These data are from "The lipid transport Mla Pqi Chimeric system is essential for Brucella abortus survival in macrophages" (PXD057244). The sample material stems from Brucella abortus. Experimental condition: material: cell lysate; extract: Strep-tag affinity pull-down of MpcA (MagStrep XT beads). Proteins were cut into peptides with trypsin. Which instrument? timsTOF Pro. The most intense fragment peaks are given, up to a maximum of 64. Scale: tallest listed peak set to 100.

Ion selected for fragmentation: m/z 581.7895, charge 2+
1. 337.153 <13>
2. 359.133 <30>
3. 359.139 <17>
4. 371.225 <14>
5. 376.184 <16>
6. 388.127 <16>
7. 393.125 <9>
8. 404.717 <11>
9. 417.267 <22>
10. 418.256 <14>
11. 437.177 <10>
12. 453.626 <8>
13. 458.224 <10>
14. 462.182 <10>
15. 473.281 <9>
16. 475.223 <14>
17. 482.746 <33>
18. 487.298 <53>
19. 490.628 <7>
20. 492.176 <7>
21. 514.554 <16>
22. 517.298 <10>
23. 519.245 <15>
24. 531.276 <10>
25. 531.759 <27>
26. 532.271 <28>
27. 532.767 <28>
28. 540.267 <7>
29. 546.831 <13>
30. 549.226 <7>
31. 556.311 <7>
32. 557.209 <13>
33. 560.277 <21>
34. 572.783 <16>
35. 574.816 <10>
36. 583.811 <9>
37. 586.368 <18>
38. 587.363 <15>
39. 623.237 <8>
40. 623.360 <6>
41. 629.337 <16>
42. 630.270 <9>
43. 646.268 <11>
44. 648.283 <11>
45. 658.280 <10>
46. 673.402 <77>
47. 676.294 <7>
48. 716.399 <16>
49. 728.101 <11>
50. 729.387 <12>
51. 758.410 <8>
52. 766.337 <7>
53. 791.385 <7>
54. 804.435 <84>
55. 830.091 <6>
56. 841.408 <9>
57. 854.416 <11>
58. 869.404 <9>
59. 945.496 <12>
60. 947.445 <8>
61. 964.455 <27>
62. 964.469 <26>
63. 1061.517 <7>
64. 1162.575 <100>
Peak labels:
b3 359.139
y8(2+) 482.746
y4 487.298
y9(2+) 531.276
precursor-H2O(2+) 572.783
y5 586.368
PC[Carbamidomethyl]MSVA internal 646.268
b6-H2O 658.280
y6 673.402
y7 804.435
y8-NH3 947.445
y8 964.469
y9 1061.517
precursor 1162.575
Candidate sequences:
#1 TPC[Carbamidomethyl]MSVAQLR (very strong)
Monoisotopic mass: 1161.5634 Da
Error: +0.9 ppm
Share of listed intensity explained: 42%
Taxon: Brucella abortus
Residues the ladder does not order: A7-R10